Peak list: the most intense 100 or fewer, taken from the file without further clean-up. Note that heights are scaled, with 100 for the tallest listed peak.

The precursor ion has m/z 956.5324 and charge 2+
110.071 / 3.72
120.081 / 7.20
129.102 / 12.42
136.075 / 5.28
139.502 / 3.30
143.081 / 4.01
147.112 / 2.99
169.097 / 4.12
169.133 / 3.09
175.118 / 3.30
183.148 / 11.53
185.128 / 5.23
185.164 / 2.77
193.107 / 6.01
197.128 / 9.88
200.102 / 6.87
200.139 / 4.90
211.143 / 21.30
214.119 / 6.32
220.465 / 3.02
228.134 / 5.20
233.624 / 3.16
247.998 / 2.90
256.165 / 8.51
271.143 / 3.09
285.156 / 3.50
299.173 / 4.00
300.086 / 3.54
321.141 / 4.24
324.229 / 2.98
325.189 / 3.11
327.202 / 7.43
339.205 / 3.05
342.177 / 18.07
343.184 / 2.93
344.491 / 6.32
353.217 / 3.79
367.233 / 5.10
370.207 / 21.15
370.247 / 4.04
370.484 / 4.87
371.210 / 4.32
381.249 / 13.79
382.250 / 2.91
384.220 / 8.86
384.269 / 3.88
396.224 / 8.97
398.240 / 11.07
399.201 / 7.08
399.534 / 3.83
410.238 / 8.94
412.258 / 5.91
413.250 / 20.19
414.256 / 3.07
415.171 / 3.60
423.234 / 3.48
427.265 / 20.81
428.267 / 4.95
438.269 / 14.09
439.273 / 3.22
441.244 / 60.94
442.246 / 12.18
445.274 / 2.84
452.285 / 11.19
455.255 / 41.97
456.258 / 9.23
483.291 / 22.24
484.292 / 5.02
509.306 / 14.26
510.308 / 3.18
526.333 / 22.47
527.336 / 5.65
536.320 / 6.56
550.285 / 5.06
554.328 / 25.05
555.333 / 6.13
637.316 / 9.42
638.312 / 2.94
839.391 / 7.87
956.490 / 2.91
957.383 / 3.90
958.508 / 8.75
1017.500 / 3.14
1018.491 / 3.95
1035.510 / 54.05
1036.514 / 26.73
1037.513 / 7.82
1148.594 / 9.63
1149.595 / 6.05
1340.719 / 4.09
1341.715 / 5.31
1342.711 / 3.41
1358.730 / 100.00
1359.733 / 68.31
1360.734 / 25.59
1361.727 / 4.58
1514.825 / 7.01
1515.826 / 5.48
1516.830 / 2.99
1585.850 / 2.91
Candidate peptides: {"AAIAAGVPIIPVCVSTTSNK": 0.99}
PTMs: none
Bonds covered: 12 of 19
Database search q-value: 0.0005
Measured neutral mass: 1911.050 Da
Peak assignments: 129.102 y1-H2O; 143.081 b2; 147.112 y1; 200.102 int(AAG); 228.134 int(AGV); 256.165 b3; 299.173 int(AAGV); 324.229 int(PII); 327.202 b4; 367.233 int(GVPI); 398.240 b5; 427.265 a6; 428.267 a6 13C; 455.255 b6; 456.258 b6 13C; 526.333 a7; 527.336 a7 13C; 536.320 b7-H2O; 550.285 y5; 554.328 b7; 555.333 b7 13C; 637.316 y6; 839.391 y8; 1017.500 y10-H2O; 1018.491 y10-NH3; 1035.510 y10; 1036.514 y10 13C; 1037.513 y10 13C2; 1148.594 y11; 1149.595 y11 13C; 1340.719 y13-H2O; 1341.715 y13-NH3; 1342.711 y13-NH3 13C; 1358.730 y13; 1359.733 y13 13C; 1360.734 y13 13C2; 1361.727 y13 13C3; 1514.825 y15; 1515.826 y15 13C; 1516.830 y15 13C2; 1585.850 y16

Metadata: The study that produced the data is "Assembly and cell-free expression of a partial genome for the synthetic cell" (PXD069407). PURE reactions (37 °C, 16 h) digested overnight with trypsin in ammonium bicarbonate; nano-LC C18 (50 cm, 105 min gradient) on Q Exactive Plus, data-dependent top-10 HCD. Protein digestion was performed with trypsin.